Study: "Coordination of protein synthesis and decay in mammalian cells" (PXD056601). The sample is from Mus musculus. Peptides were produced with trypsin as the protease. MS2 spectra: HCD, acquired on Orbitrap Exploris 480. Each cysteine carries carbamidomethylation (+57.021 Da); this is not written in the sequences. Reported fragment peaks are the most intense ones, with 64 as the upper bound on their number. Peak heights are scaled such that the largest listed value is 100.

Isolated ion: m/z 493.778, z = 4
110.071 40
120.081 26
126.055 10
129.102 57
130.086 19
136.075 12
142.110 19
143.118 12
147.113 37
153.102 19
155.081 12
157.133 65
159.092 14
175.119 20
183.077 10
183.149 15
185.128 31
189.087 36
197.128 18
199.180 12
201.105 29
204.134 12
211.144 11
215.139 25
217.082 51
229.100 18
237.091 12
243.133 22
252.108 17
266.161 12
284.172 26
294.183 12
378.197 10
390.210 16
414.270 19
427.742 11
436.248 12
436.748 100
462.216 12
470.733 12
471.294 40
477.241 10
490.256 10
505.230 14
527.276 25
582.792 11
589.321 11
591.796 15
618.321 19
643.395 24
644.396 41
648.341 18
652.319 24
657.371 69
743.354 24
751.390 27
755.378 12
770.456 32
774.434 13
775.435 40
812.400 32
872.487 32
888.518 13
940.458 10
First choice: AAPPRALLELQGHLDGASR - 0.90
Formula: C85H142N28O26
Intensity explained: 17%
Cleavages seen: 9 of 18
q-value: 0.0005
Protein match: Rab11 family-interacting protein 5 (Rab11fip5, Q8R361)
Position in protein: 315-333
Observed mass: 1971.083 Da
Ions assigned:
- imm(H), 110.071
- y1, 175.119
- y7++, 378.197
- y4, 390.210
- y9-NH3++, 462.216
- y9++, 470.733
- y10++, 527.276
- y11-H2O++, 582.792
- y11++, 591.796
- y6, 618.321
- y12++, 648.341
- y7, 755.378
- y8, 812.400
- y9, 940.458
Looks chimeric with: SEIWGPGLK [z=2] - y1 147.113, b2 217.082, y4 414.270, y5 471.294, y6 657.371, y7 770.456